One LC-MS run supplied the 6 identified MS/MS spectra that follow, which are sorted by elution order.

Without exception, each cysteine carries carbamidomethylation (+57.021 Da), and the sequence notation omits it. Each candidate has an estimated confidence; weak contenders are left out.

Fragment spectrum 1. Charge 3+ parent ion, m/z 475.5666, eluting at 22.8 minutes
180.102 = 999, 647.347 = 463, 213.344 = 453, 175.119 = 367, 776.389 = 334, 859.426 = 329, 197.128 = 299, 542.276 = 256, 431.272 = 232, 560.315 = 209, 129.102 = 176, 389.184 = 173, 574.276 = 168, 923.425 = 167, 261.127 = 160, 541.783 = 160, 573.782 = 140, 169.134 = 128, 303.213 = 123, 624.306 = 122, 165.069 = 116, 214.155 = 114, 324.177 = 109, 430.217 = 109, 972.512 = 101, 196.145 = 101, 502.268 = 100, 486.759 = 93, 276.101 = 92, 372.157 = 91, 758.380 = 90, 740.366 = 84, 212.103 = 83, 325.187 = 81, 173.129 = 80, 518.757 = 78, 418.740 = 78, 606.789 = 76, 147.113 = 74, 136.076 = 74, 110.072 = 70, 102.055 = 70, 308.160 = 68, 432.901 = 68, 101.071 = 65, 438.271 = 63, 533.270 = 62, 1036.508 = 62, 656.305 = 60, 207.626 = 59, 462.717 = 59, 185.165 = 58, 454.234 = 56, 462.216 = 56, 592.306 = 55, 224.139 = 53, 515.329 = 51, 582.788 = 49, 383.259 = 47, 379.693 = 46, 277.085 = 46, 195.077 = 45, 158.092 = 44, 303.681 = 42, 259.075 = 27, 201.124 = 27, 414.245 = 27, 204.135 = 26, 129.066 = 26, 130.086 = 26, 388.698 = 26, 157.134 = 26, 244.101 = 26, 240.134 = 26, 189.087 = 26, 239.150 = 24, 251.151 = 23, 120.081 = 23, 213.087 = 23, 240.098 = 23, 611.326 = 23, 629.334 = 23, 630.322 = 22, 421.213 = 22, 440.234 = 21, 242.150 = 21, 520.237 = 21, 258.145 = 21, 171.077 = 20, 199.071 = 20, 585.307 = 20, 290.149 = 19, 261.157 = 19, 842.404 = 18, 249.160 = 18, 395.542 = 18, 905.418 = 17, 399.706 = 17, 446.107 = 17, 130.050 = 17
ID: LM(+15.99)QLM(+15.99)ESEQKR [almost certain, 99%]
Modifications: oxidation on M2 and oxidation on M5
Elemental formula: C57H101N17O21S2
Monoisotopic mass: 1423.6799 Da
Neutral mass: 1423.678 Da
Labelled peaks: 101.071 imm. Q | 102.055 imm. E | 158.092 y1-NH3+ | 175.119 y1+ | 197.128 b2-CH4SO+ | 207.626 y3-NH3++ | 261.127 b2+ | 303.213 y2+ | 324.177 y5++ | 325.187 b3-CH4SO+ | 372.157 b3-NH3+ | 379.693 y6-H2O++ | 388.698 y6++ | 389.184 b3+ | 414.245 y3-NH3+ | 430.217 y7-CH4SO++ | 431.272 y3+ | 438.271 b4-CH4SO+ | 454.234 precursor-CH4SO+++ | 462.216 y7++ | 462.717 y7++ iso1 | 486.759 y8-CH4SO++ | 502.268 b4+ | 518.757 y8++ | 560.315 y4+ | 573.782 y9-H2O++ | 574.276 y9-NH3++ | 582.788 y9++ | 585.307 b5-CH4SO+ | 624.306 y10-CH4SO++ | 629.334 y5-H2O+ | 630.322 y5-NH3+ | 647.347 y5+ | 656.305 y10++ | 758.380 y6-H2O+ | 776.389 y6+ | 859.426 y7-CH4SO+ | 905.418 y7-H2O+ | 923.425 y7+ | 972.512 y8-CH4SO+ | 1036.508 y8+

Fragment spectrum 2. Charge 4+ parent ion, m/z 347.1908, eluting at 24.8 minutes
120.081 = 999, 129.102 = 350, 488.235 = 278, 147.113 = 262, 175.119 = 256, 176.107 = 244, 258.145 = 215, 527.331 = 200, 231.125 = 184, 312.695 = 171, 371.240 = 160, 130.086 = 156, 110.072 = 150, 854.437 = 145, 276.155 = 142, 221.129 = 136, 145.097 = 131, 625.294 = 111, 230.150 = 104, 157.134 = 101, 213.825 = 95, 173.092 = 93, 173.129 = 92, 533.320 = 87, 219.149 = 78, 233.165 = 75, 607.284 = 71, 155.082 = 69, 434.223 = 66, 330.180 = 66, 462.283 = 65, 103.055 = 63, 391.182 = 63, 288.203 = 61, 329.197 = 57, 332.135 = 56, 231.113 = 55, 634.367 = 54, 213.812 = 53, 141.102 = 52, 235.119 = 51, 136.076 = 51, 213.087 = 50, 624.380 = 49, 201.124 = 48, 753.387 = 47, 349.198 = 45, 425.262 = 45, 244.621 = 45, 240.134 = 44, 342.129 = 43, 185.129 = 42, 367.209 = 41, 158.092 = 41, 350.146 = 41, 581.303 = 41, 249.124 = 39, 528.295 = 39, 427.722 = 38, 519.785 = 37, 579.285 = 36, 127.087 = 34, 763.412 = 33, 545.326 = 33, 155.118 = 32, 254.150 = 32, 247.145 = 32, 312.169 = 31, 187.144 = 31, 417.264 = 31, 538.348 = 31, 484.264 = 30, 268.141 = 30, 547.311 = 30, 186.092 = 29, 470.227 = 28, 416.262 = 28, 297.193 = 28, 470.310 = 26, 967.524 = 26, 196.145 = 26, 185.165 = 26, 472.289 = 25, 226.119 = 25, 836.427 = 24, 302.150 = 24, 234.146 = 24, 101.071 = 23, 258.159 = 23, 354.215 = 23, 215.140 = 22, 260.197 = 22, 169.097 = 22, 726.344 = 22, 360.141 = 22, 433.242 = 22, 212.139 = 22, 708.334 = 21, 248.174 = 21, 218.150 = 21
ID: VFTAITKHPDEK [almost certain, 99%]
Modifications: none
Elemental formula: C63H100N16O19
Monoisotopic mass: 1384.7351 Da
Neutral mass: 1384.734 Da
Labelled peaks: 110.072 imm. H | 120.081 imm. F | 129.102 y1-H2O+ | 130.086 y1-NH3+ | 147.113 y1+ | 219.149 a2+ | 244.621 y4++ | 247.145 b2+ | 258.145 y2-H2O+ | 276.155 y2+ | 330.180 b3-H2O+ | 342.129 PDE internal | 349.198 TKH-H2O internal | 350.146 HPD internal | 367.209 TKH internal | 391.182 y3+ | 427.722 y7++ | 433.242 FTAI internal | 470.227 y4-H2O+ | 484.264 y8++ | 488.235 y4+ | 519.785 y9++ | 607.284 y5-H2O+ | 625.294 y5+ | 753.387 y6+ | 836.427 y7-H2O+ | 854.437 y7+ | 967.524 y8+

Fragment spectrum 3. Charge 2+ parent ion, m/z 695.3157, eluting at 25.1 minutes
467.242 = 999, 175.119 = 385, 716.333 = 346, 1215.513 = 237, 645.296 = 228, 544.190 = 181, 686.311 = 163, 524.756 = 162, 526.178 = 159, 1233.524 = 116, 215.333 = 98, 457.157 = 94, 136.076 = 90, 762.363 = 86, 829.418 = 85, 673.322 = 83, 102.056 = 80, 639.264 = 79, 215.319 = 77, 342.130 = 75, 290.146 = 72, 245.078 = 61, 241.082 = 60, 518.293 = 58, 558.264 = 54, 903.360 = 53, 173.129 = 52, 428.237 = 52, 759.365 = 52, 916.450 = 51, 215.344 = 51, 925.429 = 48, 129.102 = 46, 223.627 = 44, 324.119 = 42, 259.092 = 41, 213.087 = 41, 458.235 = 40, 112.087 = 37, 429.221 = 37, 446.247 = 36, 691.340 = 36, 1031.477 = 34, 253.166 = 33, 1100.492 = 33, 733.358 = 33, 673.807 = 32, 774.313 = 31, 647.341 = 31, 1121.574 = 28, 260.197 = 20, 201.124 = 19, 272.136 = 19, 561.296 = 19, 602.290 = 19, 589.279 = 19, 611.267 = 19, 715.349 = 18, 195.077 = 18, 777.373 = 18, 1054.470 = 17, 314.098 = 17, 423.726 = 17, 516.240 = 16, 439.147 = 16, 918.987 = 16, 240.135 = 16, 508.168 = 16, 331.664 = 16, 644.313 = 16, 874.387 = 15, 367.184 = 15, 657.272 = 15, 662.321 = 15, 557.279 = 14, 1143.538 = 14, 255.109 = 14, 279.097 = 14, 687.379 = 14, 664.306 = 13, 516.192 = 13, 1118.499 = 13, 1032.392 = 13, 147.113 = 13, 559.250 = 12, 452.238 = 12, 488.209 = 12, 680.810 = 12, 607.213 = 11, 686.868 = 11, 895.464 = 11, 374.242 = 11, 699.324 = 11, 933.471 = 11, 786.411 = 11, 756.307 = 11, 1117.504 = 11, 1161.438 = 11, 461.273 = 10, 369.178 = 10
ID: (-17.03)-QTEDSLASERDR [almost certain, 99%]
Modifications: cyclisation to pyroglutamate on the N-terminus
Elemental formula: C54H88N18O25
Monoisotopic mass: 1388.6168 Da
Neutral mass: 1388.617 Da
Labelled peaks: 102.056 imm. E | 112.087 imm. R-NH3 | 173.129 SL-CO internal | 175.119 y1+ | 195.077 b2-H2O+ | 201.124 SL internal | 213.087 b2+ | 245.078 ED internal | 272.136 y2-H2O+ | 290.146 y2+ | 324.119 b3-H2O+ | 342.130 b3+ | 367.184 y6++ | 423.726 y7++ | 428.237 y3-H2O+ | 429.221 y3-NH3+ | 439.147 b4-H2O+ | 446.247 y3+ | 457.157 b4+ | 458.235 y8-H2O++ | 467.242 y8++ | 488.209 SERD internal | 516.192 a5+ | 516.240 y9-NH3++ | 524.756 y9++ | 526.178 b5-H2O+ | 544.190 b5+ | 557.279 y4-H2O+ | 558.264 y4-NH3+ | 589.279 y10++ | 639.264 b6-H2O+ | 644.313 y5-H2O+ | 645.296 y5-NH3+ | 657.272 b6+ | 662.321 y5+ | 686.311 precursor-H2O++ | 715.349 y6-H2O+ | 716.333 y6-NH3+ | 733.358 y6+ | 829.418 y7-NH3+ | 916.450 y8-NH3+ | 933.471 y8+ | 1031.477 y9-NH3+ | 1100.492 b10+ | 1215.513 b11+

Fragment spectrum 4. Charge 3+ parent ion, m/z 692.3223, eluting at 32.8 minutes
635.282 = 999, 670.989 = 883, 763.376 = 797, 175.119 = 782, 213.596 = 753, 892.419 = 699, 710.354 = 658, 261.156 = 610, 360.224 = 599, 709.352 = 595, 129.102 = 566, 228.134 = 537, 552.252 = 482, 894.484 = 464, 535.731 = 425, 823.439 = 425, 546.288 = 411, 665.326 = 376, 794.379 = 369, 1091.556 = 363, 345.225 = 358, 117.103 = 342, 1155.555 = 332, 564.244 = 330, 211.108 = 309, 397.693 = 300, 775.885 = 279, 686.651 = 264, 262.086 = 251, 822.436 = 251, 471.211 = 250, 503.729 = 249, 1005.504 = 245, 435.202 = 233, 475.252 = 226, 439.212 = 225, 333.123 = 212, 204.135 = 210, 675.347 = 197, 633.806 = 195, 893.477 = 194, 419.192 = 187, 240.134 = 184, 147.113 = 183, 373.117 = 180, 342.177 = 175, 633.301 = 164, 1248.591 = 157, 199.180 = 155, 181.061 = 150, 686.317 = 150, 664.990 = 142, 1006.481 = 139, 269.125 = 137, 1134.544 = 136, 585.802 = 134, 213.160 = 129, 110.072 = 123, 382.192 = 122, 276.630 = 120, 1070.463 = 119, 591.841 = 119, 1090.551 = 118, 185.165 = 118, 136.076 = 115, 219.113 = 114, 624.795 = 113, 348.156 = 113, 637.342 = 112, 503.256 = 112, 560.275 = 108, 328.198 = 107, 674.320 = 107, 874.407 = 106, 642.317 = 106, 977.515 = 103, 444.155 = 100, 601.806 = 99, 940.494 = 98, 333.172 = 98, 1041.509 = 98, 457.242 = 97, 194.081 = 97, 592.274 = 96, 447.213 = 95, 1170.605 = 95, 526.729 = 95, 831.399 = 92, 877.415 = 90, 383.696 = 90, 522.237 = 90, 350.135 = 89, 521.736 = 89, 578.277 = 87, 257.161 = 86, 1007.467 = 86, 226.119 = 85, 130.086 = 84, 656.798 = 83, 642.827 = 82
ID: EREHLEM(+15.99)ELEKAEMER [almost certain, 99%]
Modifications: oxidation on M7
Elemental formula: C84H139N25O32S2
Monoisotopic mass: 2073.9459 Da
Neutral mass: 2073.945 Da
Labelled peaks: 110.072 imm. H | 175.119 y1+ | 269.125 b2-NH3+ | 276.630 b4++ | 333.172 b5++ | 382.192 y6++ | 397.693 b6++ | 435.202 y3+ | 471.211 b7++ | 503.256 y8++ | 526.729 b8-H2O++ | 535.731 b8++ | 552.252 b4+ | 564.244 y4+ | 592.274 b9++ | 635.282 y5+ | 656.798 b10++ | 670.989 precursor-CH4SO+++ | 686.317 precursor-H2O+++ | 686.651 precursor-NH3+++ | 763.376 y6+ | 794.379 b6+ | 874.407 y7-H2O+ | 877.415 b7-CH4SO+ | 892.419 y7+ | 1005.504 y8+ | 1070.463 b8+ | 1134.544 y9+ | 1248.591 b10-CH4SO+

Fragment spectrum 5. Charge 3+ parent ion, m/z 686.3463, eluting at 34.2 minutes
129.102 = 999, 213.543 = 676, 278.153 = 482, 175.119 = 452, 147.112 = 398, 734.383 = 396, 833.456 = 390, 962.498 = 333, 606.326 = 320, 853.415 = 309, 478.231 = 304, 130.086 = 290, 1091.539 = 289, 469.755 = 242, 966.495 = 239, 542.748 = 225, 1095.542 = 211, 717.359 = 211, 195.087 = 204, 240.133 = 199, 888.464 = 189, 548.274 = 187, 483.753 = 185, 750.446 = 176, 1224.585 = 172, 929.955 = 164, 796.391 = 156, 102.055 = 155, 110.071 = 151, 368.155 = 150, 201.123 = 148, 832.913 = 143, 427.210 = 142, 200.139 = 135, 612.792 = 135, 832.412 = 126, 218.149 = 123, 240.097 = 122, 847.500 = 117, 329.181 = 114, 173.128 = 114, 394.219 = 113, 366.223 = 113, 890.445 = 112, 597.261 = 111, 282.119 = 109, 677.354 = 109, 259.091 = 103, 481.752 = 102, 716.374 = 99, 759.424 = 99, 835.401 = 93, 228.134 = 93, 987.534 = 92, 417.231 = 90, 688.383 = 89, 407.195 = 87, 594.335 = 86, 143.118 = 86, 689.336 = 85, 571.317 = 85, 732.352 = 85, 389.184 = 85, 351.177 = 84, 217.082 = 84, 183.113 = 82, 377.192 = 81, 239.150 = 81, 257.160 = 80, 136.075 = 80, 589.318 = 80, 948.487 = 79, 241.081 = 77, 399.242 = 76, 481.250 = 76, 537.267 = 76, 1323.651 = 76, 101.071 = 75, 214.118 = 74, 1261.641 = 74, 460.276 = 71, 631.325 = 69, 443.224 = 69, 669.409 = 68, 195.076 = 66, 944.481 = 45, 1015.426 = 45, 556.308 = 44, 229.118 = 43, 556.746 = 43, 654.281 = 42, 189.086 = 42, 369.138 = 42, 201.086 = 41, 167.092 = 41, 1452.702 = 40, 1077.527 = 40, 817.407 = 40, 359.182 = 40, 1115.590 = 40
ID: AKGHSLSDGLEEVQKAEMK [almost certain, 99%]
Modifications: none
Elemental formula: C86H145N25O31S
Monoisotopic mass: 2056.0259 Da
Neutral mass: 2056.017 Da
Labelled peaks: 101.071 imm. Q | 102.055 imm. E | 110.071 imm. H | 129.102 y1-H2O+ | 130.086 y1-NH3+ | 147.112 y1+ | 167.092 GH-CO internal | 173.128 SL-CO internal | 183.113 b2-NH3+ | 195.087 GH internal | 200.139 b2+ | 201.086 AE internal | 201.123 SL internal | 228.134 VQ internal | 229.118 EV internal | 239.150 b3-H2O+ | 240.133 b3-NH3+ | 241.081 EE-H2O internal | 257.160 b3+ | 259.091 EE internal | 278.153 y2+ | 282.119 GHS internal | 329.181 KAE internal | 359.182 y6-NH3++ | 366.223 a4+ | 377.192 b4-NH3+ | 389.184 y3-H2O+ | 394.219 b4+ | 407.195 y3+ | 417.231 y7++ | 427.210 b9++ | 478.231 y4+ | 481.250 b5+ | 481.752 y8++ | 483.753 b10++ | 537.267 y9-H2O++ | 548.274 b11++ | 594.335 b6+ | 606.326 y5+ | 612.792 b12++ | 631.325 y11++ | 716.374 y6-H2O+ | 717.359 y6-NH3+ | 732.352 y13++ | 734.383 y6+ | 796.391 b8+ | 817.407 b16-NH3++ | 832.412 y15++ | 832.913 y15++ iso1 | 833.456 y7+ | 835.401 b9-H2O+ | 853.415 b9+ | 890.445 b17++ | 944.481 y8-H2O+ | 948.487 b10-H2O+ | 962.498 y8+ | 966.495 b10+ | 1077.527 b11-H2O+ | 1091.539 y9+ | 1095.542 b11+ | 1224.585 b12+ | 1261.641 y11+ | 1323.651 b13+
Looks chimeric with: QQQVEAVELEAK/2 at m/z 686.36, with 218.149 y2+ | 460.276 y4+ | 589.318 y5+ | 688.383 y6+ | 759.424 y7+ | 888.464 y8+ | 987.534 y9+ | 1115.590 y10+

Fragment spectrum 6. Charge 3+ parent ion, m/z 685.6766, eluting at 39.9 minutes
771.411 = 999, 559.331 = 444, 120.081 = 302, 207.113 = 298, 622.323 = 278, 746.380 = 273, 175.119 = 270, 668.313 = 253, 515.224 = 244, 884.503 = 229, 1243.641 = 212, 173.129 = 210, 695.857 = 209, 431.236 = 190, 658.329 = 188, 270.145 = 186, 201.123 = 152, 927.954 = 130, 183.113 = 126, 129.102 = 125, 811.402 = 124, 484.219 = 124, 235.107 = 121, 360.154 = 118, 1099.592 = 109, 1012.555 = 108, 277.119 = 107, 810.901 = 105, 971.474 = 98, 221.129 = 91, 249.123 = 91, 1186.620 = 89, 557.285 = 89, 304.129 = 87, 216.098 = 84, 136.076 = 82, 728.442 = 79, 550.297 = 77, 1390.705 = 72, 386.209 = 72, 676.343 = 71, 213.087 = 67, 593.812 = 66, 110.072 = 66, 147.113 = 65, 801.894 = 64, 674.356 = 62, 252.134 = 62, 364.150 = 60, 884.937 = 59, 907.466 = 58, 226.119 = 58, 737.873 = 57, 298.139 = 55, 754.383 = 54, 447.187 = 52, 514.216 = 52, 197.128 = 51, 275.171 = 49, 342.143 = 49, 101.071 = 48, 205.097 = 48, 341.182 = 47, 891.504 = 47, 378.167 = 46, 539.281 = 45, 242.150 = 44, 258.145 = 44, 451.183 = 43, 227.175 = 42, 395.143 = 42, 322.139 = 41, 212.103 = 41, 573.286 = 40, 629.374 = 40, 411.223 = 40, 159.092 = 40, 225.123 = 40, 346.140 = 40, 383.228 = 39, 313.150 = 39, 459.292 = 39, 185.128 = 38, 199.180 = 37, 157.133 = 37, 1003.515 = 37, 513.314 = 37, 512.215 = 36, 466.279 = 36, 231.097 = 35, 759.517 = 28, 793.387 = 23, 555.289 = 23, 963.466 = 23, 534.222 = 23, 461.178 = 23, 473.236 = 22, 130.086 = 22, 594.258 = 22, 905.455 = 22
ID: ISSFETFGSSQLPDKGAQR [almost certain, 99%]
Modifications: none
Elemental formula: C89H139N25O31
Monoisotopic mass: 2054.0069 Da
Neutral mass: 2054.008 Da
Labelled peaks: 101.071 imm. Q | 120.081 imm. F | 173.129 a2+ | 175.119 y1+ | 183.113 b2-H2O+ | 201.123 b2+ | 205.097 FG internal | 207.113 SF-CO internal | 213.087 PD internal | 216.098 SQ internal | 221.129 TF-CO internal | 231.097 ET internal | 235.107 SF internal | 242.150 QL internal | 249.123 TF internal | 270.145 b3-H2O+ | 277.119 FE internal | 304.129 SSF-H2O internal | 322.139 SSF internal | 341.182 PDK internal | 346.140 SFE-H2O internal | 360.154 GSSQ internal | 364.150 SFE internal | 378.167 FET internal | 386.209 y7++ | 431.236 y4+ | 451.183 SSFE internal | 550.297 y10++ | 559.331 y5+ | 593.812 y11++ | 622.323 y12++ | 674.356 y6+ | 695.857 y13++ | 737.873 y14-NH3++ | 746.380 y14++ | 754.383 y7-NH3+ | 771.411 y7+ | 801.894 y15-H2O++ | 810.901 y15++ | 811.402 y15++ iso1 | 884.503 y8+ | 927.954 y17++ | 971.474 y18++ | 1012.555 y9+ | 1099.592 y10+ | 1186.620 y11+ | 1243.641 y12+ | 1390.705 y13+

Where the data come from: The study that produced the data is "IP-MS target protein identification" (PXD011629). Sample details: material: SDS-PAGE gel band of immunoprecipitate; treatment: immunoprecipitation with monoclonal antibody; extract: antibody pull-down, in-gel digest. The protease used was trypsin. The spectra were recorded with HCD fragmentation.